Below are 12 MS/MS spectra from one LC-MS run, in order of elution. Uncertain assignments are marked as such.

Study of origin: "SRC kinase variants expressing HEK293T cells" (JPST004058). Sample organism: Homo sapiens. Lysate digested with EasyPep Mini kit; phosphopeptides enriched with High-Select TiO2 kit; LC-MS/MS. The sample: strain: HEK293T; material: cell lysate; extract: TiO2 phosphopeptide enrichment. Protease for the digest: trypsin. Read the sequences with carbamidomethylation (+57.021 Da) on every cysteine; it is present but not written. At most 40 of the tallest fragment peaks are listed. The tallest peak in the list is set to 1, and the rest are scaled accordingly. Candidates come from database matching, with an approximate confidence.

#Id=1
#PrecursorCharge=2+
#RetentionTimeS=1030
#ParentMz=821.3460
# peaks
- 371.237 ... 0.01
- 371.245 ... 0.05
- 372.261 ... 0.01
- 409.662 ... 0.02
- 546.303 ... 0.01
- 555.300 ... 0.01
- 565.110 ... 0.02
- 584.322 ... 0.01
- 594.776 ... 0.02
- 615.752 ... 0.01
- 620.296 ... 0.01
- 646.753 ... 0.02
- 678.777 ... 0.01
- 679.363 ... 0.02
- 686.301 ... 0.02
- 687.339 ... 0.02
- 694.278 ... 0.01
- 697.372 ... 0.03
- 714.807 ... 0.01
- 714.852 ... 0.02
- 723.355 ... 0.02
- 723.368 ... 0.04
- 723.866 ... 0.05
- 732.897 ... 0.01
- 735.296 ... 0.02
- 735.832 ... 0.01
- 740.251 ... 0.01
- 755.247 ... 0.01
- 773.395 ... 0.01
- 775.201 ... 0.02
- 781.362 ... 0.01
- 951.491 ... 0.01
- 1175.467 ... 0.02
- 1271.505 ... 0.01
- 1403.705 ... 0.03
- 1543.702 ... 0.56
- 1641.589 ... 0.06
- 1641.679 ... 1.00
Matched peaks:
  371.237 y(3) +PVR
  594.776 y(11)(2+)
  735.296 y(13)(2+) +NS[Phospho]
  775.201 b(7)
  686.301 y(13)-H3PO4(2+)
  1641.679 p
Peptide call: TANS[Phospho]PGS[Phospho]GARPDPVR
Probability: 90%
Modified residues: phosphorylation on S4 and phosphorylation on S7
Chemical formula: C60H102N22O28P2
Precursor mass error: +4.0 ppm
Order not shown by the fragments: T1-A2, N3-S4, P5-S7, G8-D12, P13-R15

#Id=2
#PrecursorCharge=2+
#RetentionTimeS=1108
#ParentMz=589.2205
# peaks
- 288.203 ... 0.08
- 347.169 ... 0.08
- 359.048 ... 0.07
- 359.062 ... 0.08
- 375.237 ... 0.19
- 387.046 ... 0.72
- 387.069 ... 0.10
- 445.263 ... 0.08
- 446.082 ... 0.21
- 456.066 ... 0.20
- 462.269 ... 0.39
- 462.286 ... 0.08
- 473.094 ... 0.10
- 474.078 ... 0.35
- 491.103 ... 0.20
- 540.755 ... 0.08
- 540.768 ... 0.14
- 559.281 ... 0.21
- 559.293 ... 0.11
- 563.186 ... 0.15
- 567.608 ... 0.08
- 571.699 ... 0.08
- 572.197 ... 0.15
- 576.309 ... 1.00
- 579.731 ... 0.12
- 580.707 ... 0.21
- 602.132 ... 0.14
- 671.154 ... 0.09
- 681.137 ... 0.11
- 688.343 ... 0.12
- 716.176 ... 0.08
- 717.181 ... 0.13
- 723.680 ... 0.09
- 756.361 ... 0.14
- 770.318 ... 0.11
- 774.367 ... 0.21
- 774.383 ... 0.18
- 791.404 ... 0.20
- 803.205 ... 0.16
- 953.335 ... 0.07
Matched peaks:
  288.203 y(2) +LR
  375.237 y(3) +S
  462.269 y(4) +S
  716.176 b(5)
  803.205 b(6) +S
  580.707 p-NH3(2+)
Peptide call: AYS[Phospho]FS[Phospho]SSLR
Probability: 50%
Other possibilities: AY[Phospho]S[Phospho]FSSSLR, probability 30%; AY[Phospho]SFS[Phospho]SSLR, probability 5%

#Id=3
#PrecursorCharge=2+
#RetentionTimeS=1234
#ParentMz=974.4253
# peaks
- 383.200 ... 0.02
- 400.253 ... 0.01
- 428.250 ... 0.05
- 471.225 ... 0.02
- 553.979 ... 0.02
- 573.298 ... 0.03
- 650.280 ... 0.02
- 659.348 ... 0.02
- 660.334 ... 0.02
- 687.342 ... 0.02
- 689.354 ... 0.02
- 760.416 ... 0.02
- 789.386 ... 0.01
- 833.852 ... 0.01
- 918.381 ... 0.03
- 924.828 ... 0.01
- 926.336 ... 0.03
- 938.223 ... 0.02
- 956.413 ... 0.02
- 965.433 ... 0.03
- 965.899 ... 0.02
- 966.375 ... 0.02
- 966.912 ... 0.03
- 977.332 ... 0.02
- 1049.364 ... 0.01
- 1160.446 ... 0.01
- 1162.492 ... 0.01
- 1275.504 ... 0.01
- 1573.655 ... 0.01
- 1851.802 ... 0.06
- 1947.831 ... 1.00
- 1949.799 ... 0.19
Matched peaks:
  573.298 y(5)
  687.342 y(6) +N
  1160.446 y(9) +T[Phospho]EY
  428.250 b(4)
  659.348 b(7) +SSG
  1573.655 b(14)
  400.253 a(4)
  965.433 p-H2O(2+)
  965.899 p-NH3(2+)
  1947.831 p
Peptide call: ISQVSSGET[Phospho]EYNPTEAR
Probability: 45%
Other possibilities: ISQVSSGETEY[Phospho]NPTEAR, probability 40%

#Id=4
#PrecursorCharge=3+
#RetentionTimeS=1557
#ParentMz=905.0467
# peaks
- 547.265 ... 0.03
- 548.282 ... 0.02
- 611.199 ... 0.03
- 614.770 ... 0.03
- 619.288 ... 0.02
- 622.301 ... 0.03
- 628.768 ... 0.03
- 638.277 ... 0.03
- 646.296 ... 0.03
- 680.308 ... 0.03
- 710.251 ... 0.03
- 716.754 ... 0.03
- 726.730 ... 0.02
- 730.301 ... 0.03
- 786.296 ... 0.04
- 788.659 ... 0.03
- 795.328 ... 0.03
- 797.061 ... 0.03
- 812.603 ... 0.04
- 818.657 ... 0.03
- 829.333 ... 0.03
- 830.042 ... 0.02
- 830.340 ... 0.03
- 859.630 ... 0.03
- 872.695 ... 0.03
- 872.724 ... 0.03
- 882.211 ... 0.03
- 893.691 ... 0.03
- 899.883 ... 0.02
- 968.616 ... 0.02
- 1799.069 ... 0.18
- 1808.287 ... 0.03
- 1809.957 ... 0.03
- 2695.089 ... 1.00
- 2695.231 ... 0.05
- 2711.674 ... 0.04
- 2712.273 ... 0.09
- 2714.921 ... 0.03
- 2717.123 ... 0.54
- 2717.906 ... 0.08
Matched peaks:
  730.301 y(13)(2+)
  829.333 y(22)(3+)
  622.301 b(5)
  628.768 y(11)-NH3(2+)
  786.296 y(14)-NH3(2+)
Peptide call: QVQHEESTEGEADHSGY[Phospho]AGELGFR
Probability: 50%
Other possibilities: QVQHEESTEGEADHS[Phospho]GYAGELGFR, probability 10%

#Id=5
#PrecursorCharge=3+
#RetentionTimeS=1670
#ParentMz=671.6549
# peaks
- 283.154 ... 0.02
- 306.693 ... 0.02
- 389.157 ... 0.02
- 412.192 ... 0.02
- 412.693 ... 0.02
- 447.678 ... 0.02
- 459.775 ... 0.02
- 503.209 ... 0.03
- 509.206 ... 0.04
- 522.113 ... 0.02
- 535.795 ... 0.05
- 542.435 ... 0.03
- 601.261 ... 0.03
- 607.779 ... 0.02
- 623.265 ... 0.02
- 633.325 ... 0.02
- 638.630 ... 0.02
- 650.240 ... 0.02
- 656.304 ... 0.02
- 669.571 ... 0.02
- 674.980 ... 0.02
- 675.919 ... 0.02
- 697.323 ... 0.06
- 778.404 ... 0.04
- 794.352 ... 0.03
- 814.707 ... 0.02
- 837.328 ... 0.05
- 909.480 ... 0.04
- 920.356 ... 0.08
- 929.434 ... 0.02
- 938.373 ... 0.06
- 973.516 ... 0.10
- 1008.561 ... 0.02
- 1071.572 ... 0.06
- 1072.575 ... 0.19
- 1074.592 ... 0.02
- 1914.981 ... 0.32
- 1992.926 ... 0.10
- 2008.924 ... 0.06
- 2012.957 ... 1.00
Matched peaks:
  389.157 y(6)(2+)
  503.209 y(8)(2+) +ID
  697.323 b(6)
  909.480 b(8) +VL
  1008.561 b(9) +V
  794.352 y(7)-H3PO4
  2012.957 p
Peptide call: ARPQDEVLVIDS[Phospho]PHNSR
Probability: 80%
Other possibilities: ARPQDEVLVIDSPHNS[Phospho]R, probability 10%

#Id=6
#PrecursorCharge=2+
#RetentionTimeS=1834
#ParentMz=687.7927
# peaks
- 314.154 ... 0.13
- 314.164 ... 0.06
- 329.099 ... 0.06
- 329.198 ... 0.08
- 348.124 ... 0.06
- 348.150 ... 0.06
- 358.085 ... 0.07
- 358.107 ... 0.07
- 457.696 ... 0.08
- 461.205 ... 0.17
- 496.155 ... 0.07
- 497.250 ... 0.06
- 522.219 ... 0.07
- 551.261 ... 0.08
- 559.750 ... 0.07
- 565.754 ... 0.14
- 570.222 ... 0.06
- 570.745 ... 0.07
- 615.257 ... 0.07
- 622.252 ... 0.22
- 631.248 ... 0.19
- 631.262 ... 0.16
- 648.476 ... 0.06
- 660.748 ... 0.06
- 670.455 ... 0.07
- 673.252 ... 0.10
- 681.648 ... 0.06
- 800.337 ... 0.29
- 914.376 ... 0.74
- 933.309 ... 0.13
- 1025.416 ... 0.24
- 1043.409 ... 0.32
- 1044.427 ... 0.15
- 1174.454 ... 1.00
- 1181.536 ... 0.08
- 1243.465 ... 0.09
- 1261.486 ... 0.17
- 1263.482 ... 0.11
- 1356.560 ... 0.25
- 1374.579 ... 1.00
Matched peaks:
  329.198 y(3) +GPR
  800.337 y(6) +DY[Phospho]L
  914.376 y(7) +N
  457.696 y(7)(2+)
  1043.409 y(8) +E
  522.219 y(8)(2+)
  1174.454 y(9) +M
  1261.486 y(10) +S
  631.248 y(10)(2+)
  461.205 b(4)
  933.309 b(7) +NDY[Phospho]
  1025.416 y(8)-H2O
  1243.465 y(10)-H2O
  622.252 y(10)-H2O(2+)
  314.154 b(3)-H2O
  673.252 b(6)-NH3
  1374.579 p
  348.124 internal-SME
Peptide call: ISMENDY[Phospho]LGPR
Probability: 99%
Modified residues: phosphorylation on Y7
Chemical formula: C55H88N15O22PS
Precursor mass error: +1.6 ppm
Order not shown by the fragments: D6-Y7, G9-R11

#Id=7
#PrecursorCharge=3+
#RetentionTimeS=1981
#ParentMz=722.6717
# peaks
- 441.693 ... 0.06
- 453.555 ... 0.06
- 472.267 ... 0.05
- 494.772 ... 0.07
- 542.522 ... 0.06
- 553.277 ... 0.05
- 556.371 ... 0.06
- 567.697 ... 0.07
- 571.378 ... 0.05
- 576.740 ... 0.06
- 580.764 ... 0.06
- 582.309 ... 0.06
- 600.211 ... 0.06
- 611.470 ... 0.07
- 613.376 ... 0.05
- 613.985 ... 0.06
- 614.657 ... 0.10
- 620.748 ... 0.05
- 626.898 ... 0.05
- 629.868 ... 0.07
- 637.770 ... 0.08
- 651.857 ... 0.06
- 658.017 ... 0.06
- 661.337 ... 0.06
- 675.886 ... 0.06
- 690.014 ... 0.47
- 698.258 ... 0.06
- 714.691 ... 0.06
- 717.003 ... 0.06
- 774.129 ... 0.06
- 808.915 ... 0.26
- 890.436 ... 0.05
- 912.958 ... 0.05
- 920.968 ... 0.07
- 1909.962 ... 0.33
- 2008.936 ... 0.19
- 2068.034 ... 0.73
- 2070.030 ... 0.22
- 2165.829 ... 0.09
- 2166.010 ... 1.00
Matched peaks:
  582.309 y(10)(2+)
  920.968 y(16)(2+)
  1909.962 y(17)-H3PO4
  690.014 p-H3PO4(3+)
  717.003 p-NH3(3+)
  2166.010 p
Peptide call: SAS[Phospho]PQPAFHLKPDT[Phospho]PVSVK
Probability: 30%
Other possibilities: S[Phospho]ASPQPAFHLKPDT[Phospho]PVSVK, probability 10%; SAS[Phospho]PQPAFHLKPDTPVS[Phospho]VK, probability 10%

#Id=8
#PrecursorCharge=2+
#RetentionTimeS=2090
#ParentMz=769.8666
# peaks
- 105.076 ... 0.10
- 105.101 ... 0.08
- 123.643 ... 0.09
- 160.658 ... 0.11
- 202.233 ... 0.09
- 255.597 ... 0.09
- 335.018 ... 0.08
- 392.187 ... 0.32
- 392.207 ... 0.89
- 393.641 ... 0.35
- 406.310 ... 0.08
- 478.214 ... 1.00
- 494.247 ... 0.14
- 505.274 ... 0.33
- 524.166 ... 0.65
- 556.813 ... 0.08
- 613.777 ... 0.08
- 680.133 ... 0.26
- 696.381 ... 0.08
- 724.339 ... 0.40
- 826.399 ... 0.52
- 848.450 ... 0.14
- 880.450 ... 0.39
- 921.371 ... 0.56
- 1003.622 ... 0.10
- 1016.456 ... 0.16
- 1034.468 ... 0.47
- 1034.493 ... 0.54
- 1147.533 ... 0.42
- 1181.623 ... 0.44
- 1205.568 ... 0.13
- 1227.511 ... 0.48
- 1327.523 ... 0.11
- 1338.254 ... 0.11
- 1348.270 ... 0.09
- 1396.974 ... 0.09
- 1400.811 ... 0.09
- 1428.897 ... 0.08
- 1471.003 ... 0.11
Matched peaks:
  478.214 y(4)
  921.371 y(8)
  1034.468 y(9) +L
  1147.533 y(10) +I
  392.187 b(3) +YDL
  505.274 b(4) +I
  1016.456 y(9)-H2O
Peptide call: YDLILDEQAEDSK
Probability: 90%
Modified residues: none
Chemical formula: C66H103N15O27
Precursor mass error: +2.5 ppm
Order not shown by the fragments: Y1-L3, D6-A9, E10-K13

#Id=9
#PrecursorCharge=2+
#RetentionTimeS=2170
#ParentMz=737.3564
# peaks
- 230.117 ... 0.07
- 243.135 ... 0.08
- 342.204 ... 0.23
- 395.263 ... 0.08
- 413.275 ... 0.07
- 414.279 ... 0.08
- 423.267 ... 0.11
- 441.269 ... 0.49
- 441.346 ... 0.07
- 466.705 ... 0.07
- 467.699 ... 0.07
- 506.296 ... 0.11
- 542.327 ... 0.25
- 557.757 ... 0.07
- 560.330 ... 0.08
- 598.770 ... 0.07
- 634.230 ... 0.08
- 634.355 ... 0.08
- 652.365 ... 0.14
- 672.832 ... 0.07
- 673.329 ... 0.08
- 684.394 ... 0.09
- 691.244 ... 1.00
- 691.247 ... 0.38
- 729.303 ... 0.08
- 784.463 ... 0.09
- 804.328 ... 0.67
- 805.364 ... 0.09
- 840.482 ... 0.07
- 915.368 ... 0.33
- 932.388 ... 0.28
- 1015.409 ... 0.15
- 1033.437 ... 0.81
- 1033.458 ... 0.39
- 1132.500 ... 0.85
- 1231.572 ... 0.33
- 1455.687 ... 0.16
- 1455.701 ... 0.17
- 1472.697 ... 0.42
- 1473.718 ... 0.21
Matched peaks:
  634.230 y(4)
  691.244 y(5) +G
  804.328 y(6) +L
  932.388 y(7) +Q
  466.705 y(7)(2+)
  1033.437 y(8) +T
  1132.500 y(9) +V
  1231.572 y(10) +V
  672.832 y(11)(2+) +L
  243.135 b(2) +EL
  342.204 b(3) +V
  441.269 b(4) +V
  542.327 b(5) +T
  840.482 b(8) +QLG
  915.368 y(7)-NH3
  557.757 y(9)-H2O(2+)
  423.267 b(4)-H2O
  652.365 b(6)-H2O
  413.275 a(4)
  673.329 y(11)(2+) 13C
Peptide call: ELVVTQLGY[Phospho]DTR
Probability: 99%
Modified residues: phosphorylation on Y9
Chemical formula: C61H101N16O24P
Precursor mass error: +4.8 ppm
Order not shown by the fragments: Y9-R12

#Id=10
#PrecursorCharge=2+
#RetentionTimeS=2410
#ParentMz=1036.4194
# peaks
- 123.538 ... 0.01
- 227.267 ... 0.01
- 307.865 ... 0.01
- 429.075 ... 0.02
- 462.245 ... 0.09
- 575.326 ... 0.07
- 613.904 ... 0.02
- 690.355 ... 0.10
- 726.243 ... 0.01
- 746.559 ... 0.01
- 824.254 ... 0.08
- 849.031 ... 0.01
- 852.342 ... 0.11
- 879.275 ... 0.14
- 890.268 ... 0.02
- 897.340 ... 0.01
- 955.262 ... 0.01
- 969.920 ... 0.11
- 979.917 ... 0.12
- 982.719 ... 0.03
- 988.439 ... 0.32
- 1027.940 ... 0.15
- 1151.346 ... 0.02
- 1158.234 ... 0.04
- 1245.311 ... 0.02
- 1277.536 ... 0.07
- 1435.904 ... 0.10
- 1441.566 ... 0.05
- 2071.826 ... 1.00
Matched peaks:
  462.245 y(3) +WTR
  575.326 y(4) +L
  690.355 y(5) +D
  1441.566 y(12)
  2071.826 p
Peptide call: EPGFEAGPEAS[Phospho]DDDLWTR
Probability: 60%

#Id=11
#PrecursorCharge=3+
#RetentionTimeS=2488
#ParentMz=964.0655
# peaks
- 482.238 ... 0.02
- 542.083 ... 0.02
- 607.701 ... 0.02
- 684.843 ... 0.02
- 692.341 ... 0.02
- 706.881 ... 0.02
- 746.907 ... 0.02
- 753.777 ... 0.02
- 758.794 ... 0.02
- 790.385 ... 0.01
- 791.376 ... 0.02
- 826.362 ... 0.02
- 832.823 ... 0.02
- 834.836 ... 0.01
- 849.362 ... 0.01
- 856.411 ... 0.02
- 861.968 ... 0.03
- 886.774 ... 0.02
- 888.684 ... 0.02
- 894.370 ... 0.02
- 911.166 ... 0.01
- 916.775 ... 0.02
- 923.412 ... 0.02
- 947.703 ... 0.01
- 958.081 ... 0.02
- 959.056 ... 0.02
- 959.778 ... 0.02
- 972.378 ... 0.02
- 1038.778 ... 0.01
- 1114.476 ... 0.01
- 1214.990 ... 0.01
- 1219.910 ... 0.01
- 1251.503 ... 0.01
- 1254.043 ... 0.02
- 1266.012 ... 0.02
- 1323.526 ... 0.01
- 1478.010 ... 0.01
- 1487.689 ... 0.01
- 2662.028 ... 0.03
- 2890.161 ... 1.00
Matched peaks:
  856.411 y(7)
  790.385 y(14)(2+)
  1251.503 y(21)(2+)
  2662.028 y(22) +C
  692.341 y(6)-NH3
  2890.161 p
Peptide call: VECY[Phospho]DYDNDGSHDLIGTFQTTMTK
Probability: 30%
Other possibilities: VECYDY[Phospho]DNDGSHDLIGTFQTTMTK, probability 25%

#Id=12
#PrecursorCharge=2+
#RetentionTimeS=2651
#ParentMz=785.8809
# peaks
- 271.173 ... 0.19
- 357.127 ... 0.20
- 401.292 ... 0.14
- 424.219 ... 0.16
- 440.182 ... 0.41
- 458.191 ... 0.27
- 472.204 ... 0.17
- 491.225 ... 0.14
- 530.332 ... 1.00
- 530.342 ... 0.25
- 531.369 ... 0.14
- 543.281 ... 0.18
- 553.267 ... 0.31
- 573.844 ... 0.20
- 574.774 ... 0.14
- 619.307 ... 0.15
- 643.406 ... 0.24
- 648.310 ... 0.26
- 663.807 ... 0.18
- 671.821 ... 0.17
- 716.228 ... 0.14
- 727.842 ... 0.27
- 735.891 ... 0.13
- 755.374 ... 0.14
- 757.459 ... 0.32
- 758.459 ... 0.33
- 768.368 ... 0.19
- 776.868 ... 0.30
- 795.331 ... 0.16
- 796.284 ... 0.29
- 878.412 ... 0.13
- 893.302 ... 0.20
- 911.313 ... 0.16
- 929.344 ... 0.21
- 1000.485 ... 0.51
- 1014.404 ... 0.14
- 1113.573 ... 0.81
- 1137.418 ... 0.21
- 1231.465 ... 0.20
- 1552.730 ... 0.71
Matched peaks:
  401.292 y(3) +ILR
  530.332 y(4) +E
  643.406 y(5) +I
  757.459 y(6) +N
  1000.485 y(7) +Y[Phospho]
  1113.573 y(8) +L
  671.821 y(10)(2+) +DN
  458.191 b(4)
  271.173 y(2)-NH3
  440.182 b(4)-H2O
  553.267 b(5)-H2O
  796.284 b(6)-H2O
  911.313 b(7)-NH3
  776.868 p-H2O(2+)
Peptide call: EVDNLY[Phospho]NIEILR
Probability: 99%
Modified residues: phosphorylation on Y6
Chemical formula: C66H108N17O25P
Precursor mass error: +2.1 ppm
Order not shown by the fragments: E1-V2, D3-N4, I10-R12